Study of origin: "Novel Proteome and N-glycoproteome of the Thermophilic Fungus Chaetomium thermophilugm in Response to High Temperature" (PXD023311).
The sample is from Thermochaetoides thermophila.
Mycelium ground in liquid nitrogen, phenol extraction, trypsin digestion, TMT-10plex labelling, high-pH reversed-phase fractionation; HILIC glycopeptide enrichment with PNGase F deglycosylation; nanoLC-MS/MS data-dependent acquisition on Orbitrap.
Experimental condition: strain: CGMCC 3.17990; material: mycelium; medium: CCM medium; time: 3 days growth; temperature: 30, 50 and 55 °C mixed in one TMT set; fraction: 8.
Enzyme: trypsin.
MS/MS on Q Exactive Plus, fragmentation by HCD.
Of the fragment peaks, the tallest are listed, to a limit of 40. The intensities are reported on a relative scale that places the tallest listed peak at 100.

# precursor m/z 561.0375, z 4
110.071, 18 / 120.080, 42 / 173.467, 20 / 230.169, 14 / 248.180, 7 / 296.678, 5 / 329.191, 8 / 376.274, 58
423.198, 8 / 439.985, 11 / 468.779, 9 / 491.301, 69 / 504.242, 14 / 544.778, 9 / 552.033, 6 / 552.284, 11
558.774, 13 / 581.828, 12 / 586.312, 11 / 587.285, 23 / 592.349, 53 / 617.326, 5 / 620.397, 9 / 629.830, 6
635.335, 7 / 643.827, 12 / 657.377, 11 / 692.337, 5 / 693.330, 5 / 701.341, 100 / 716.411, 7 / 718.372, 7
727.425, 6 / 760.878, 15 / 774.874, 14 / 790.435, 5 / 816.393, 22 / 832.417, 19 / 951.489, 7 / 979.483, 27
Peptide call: (tmt)-NC(cam)LTNFHGLDFTTDK(tmt)
How sure: 99%
Formula: C93[13C]8H155N23[15N]2O30S | Calculated monoisotopic mass: 2240.1301 Da | Mass error: -4.1 ppm | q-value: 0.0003 | Stretches of unproven order: N1-C2
Fragment annotation:
376.274 → y1+
491.301 → y2+
592.349 → y3+
296.678 → y3++
504.242 → b2+
617.326 → b3+
718.372 → b4+
832.417 → b5+
979.483 → b6+
558.774 → b7++
587.285 → b8++
643.827 → b9++
701.341 → b10++
774.874 → b11++
692.337 → b10-H2O++
816.393 → b12-H2O++
951.489 → a6+
423.198 → int. HGLD
110.071 → imm(H)
120.080 → imm(F)
230.169 → cleaved tag